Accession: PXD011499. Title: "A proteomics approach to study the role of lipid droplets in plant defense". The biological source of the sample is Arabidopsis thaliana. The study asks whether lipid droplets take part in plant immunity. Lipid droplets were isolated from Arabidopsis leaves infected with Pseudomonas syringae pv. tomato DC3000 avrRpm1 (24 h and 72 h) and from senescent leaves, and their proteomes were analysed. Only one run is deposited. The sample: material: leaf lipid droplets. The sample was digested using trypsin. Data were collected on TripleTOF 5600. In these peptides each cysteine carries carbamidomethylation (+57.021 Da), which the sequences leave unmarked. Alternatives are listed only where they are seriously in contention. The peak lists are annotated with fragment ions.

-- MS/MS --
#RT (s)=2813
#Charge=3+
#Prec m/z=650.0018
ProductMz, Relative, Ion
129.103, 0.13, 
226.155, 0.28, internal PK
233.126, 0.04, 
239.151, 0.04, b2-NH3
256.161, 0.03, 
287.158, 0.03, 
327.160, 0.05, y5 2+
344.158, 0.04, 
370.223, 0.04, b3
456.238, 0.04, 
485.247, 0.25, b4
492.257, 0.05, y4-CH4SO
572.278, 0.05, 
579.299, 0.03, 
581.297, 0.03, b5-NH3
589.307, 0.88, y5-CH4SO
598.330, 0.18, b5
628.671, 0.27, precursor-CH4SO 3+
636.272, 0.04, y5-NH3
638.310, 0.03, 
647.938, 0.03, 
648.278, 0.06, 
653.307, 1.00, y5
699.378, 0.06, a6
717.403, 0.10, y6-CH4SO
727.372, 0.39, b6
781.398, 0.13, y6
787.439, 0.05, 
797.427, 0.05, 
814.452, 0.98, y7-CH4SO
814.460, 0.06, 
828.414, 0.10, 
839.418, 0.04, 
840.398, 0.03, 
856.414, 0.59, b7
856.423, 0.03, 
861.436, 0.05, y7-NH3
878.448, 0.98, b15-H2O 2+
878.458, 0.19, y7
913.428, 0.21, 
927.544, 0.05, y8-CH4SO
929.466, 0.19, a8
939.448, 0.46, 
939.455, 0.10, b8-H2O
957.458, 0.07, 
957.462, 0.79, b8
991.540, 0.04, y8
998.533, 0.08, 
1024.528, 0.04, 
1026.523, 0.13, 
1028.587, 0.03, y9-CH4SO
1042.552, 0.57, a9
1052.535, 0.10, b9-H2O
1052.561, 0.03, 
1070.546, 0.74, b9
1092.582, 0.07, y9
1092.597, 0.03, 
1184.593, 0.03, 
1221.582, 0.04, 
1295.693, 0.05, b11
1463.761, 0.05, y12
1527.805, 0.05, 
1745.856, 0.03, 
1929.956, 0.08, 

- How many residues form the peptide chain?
  16 residues.

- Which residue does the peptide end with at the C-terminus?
  It is arginine (R).

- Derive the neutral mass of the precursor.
  Result 1946.984 Da; calc: (m/z − 1.00728) × 3.

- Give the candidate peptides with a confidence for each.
  VRNDLEETLPKPYM[+15.9949]AR [very high]

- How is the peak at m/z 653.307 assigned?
  The identity of the m/z 653.307 peak is y5: the last 5 residues (PYMAR), charge 1+.